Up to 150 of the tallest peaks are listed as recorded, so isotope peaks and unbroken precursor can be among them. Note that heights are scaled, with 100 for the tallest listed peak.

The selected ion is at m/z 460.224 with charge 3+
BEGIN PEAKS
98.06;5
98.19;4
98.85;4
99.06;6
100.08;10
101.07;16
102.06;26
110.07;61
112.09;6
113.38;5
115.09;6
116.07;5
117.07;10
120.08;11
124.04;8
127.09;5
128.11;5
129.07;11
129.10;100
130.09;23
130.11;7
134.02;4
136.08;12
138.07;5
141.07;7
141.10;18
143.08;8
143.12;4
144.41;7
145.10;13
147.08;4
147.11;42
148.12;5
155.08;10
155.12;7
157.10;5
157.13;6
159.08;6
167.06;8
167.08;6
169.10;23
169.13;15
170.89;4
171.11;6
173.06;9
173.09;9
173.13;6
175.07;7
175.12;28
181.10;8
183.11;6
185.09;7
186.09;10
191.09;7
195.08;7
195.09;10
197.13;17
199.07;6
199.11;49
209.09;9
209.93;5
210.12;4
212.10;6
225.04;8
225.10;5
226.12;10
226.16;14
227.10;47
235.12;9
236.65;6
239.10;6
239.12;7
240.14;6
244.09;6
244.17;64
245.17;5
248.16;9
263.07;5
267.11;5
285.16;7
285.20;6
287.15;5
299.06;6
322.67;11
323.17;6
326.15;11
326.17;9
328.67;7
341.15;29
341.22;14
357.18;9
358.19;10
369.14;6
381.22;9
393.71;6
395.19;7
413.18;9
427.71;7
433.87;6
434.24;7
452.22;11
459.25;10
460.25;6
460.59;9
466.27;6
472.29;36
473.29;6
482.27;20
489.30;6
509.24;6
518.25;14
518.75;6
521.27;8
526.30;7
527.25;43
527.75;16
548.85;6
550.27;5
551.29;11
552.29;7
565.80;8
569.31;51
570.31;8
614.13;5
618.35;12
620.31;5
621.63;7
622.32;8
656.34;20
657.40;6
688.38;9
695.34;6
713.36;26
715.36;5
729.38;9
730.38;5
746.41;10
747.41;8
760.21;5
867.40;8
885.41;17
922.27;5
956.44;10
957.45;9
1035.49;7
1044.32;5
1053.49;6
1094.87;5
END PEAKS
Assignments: 147.11 (y1), 244.17 (y2), 381.22 (y3), 482.27 (y4), 569.31 (y5), 285.16 (y5++), 656.34 (y6), 328.67 (y6++), 713.36 (y7), 357.18 (y7++), 885.41 (y9), 956.44 (y10), 1053.49 (y11), 527.25 (y11++), 197.13 (b2), 326.17 (b3), 551.29 (b6), 129.10 (y1-H2O), 130.09 (y1-NH3), 226.16 (y2-H2O), 867.40 (y9-H2O), 1035.49 (y11-H2O), 518.25 (y11-H2O++), 169.13 (a2), 226.12 (internal-PAG), 244.09 (internal-AGD), 326.15 (internal-STH), 341.15 (internal-PAGD), 395.19 (internal-PEPA), 413.18 (internal-SSTH), 452.22 (internal-PEPAG), 102.06 (imm(E)), 110.07 (imm(H)), 130.11 (y1-H2O M+1), 148.12 (y1 M+1), 245.17 (y2 M+1), 518.75 (y11-H2O++ M+1), 527.75 (y11++ M+1), 552.29 (b6 M+1), 570.31 (y5 M+1), 957.45 (y10 M+1)
Interpretation: VPEPAGDGSSTHPK
Chance of being right: 0.99
Alternatives: nothing close
Modifications: none; Chemical formula: C58H91N17O22; Calculated mass: 1377.6525 Da; Share of listed intensity explained: 46%; Bonds covered: 12 of 13; Protein: Alpha-adducin (ADD1, A0A671VUE0); Location: 355-368; Order not fixed by the main ion series: V1-P2

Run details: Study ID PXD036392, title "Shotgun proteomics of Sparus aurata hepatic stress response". Derived from Sparus aurata. Recorded for this sample: material: liver; trial: overcrowding; time: 54 days. Cleavage enzyme: trypsin. Instrument of acquisition: Q Exactive.